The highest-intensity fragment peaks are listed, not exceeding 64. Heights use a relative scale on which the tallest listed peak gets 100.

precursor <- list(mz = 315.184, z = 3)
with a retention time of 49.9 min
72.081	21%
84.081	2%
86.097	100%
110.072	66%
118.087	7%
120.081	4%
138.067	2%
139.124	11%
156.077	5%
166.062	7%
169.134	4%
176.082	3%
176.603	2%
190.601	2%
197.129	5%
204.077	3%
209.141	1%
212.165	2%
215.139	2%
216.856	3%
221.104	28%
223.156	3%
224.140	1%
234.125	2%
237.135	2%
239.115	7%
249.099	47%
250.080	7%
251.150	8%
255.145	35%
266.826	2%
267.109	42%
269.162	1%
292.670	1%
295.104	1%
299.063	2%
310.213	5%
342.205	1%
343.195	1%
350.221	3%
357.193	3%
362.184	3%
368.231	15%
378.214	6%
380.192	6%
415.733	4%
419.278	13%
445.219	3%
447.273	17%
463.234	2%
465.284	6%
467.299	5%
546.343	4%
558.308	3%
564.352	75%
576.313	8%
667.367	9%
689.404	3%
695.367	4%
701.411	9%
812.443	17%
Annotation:
118.087	y1
255.145	y2
368.231	y3
467.299	y4
564.352	y5
701.411	y6
415.733	y7(2+)
380.192	b3
190.601	b3(2+)
576.313	b5
689.404	b6
237.135	y2-18
350.221	y3-18
812.443	y7-18
362.184	b3-18
558.308	b5-18
215.139	a2
169.134	int(PV-28)
197.129	int(PV)
223.156	int(LH-28)
239.115	int(EH-28)
249.099	int(EH-18)
251.150	int(LH)
267.109	int(EH)
310.213	int(PVL)
447.273	int(HPVL)
463.234	int(EHPV)
72.081	immonium V
86.097	immonium L/I
110.072	immonium H
Top candidate: LEHPVLHV
Estimated confidence: almost certain, 99%
Mods: none; Calculated monoisotopic mass: 942.5287 Da; Intensity explained: 79%; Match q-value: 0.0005; Protein: Inactive C-alpha-formylglycine-generating enzyme 2 (SUMF2, Q8NBJ7); Taxon: Homo sapiens; Observed mass: 942.530 Da; Order not shown by the fragments: none

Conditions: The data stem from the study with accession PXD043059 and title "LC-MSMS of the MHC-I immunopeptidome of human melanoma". This one is from Homo sapiens. Experimental condition: extract: MHC class I immunoprecipitated peptides. The experiment did not involve protease digestion of the sample. Acquired on orbitrap.